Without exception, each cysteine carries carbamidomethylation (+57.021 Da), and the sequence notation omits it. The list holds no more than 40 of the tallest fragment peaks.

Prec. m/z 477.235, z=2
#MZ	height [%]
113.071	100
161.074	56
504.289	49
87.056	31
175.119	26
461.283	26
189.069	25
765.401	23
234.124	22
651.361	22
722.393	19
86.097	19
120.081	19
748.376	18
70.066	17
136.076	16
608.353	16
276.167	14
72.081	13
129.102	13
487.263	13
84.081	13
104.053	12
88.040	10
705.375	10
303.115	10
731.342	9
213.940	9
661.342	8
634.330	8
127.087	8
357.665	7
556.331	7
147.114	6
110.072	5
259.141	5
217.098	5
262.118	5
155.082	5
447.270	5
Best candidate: GMNFGK(+43.01)TR (0.90)
Mods: carbamylation on K6
Monoisotopic mass: 952.4549 Da
Precursor neutral mass: 952.455 Da
Residues whose order the peaks leave open: G1-M2
Fragment ions:
ion	m/z
y1	175.119
y2	276.167
y3	447.270
y4	504.289
y5	651.361
y6	765.401
b2	189.069
b3	303.115
y2-17	259.141
y4-17	487.263
y5-17	634.330
y6-17	748.376
a2	161.074
internal NF-28	234.124
internal NF	262.118
N immonium	87.056
M immonium	104.053
F immonium	120.081

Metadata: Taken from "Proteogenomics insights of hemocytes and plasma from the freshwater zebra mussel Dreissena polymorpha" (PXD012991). Sample from Dreissena polymorpha. The protein sample was treated with trypsin for digestion. Mass spectrometer used: Q Exactive.